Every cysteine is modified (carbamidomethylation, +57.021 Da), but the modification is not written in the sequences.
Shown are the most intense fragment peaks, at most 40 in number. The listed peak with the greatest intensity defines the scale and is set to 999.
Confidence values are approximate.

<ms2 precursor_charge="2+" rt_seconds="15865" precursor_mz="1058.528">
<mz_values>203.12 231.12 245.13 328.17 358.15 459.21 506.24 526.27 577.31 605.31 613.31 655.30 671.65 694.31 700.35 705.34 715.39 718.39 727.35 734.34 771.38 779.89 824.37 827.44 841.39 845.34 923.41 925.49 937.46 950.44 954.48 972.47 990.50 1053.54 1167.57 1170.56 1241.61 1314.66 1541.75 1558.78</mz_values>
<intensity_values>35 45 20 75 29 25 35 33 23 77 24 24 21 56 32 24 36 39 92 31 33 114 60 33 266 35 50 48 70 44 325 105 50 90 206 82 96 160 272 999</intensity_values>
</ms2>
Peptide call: MVMPVPFFNVINGGSHAGNK (98%)
Mods: none
Elemental formula: C95H146N26O25S2
Theoretical neutral mass: 2115.0394 Da
Cleavages seen: 10 of 19
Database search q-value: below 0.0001
Protein match: Enolase 2 (ENO2, Q9BPL7)
Location: 150-169
Stretches of unproven order: M1-V2, M3-P4, P6-F7, F8-N9, H16-K20
Explained peaks:
ion	m/z
a2+	203.12
b2+	231.12
internal PF	245.13
internal VMP	328.17
b4+	459.21
internal PFFN	506.24
y5+	526.27
internal PFFNV	605.31
y6+	613.31
internal PFFNVI	718.39
y8+	727.35
y15-NH3++	771.38
y15++	779.89
y9-NH3+	824.37
y9+	841.39
y10-NH3+	937.46
y10+	954.48
y11+	1053.54
y13+	1314.66
y15-NH3+	1541.75
y15+	1558.78

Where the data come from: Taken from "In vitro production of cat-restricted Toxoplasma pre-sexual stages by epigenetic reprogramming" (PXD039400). Organisms in this study: Homo sapiens and Toxoplasma gondii RH. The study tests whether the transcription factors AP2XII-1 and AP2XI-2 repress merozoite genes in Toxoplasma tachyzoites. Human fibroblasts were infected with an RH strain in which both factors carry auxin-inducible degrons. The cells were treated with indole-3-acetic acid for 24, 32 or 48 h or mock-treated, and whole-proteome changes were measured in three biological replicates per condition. Experimental condition: strain: RH AP2XII-1 mAID / AP2XI-2 mAID; material: infected human foreskin fibroblast cells; genotype: AP2XII-1 and AP2XI-2 conditional double knockdown (auxin-inducible degron); treatment: indole-3-acetic acid (AP2 depletion); time: 48 h; medium: DMEM with 10% fetal bovine serum. Protease used: trypsin. Instrument used: Q Exactive HF.